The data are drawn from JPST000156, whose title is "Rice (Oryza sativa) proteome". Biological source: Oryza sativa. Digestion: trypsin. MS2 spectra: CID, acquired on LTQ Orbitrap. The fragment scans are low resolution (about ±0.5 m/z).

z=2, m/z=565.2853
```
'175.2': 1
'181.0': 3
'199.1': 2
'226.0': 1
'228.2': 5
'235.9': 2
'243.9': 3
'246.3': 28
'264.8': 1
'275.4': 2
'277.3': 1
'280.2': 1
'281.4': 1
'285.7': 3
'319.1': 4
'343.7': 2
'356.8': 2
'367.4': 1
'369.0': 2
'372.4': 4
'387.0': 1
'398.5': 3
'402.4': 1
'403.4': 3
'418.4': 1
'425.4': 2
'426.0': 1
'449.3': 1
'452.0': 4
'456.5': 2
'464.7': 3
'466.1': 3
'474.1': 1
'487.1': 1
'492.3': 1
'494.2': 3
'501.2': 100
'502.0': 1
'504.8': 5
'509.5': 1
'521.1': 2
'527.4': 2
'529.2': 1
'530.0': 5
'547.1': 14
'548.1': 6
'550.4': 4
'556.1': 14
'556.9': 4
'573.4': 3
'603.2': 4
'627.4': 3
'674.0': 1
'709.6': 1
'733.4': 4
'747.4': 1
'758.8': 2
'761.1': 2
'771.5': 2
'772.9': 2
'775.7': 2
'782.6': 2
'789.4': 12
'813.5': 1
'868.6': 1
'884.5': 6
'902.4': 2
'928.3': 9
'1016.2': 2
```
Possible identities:
1) LNLDAFHGDK | 99%
Mods: none | Formula: C50H76N14O16 | Calculated monoisotopic mass: 1128.5564 Da | Share of listed intensity explained: 15% | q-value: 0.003 | Precursor neutral mass: 1128.556 Da
Fragment ions:
* 228.2 = b2+
* 319.1 = y3+
* 452.0 = y8++
* 556.1 = parent-H2O++
* 603.2 = y5+
* 789.4 = y7+
* 884.5 = y8-H2O+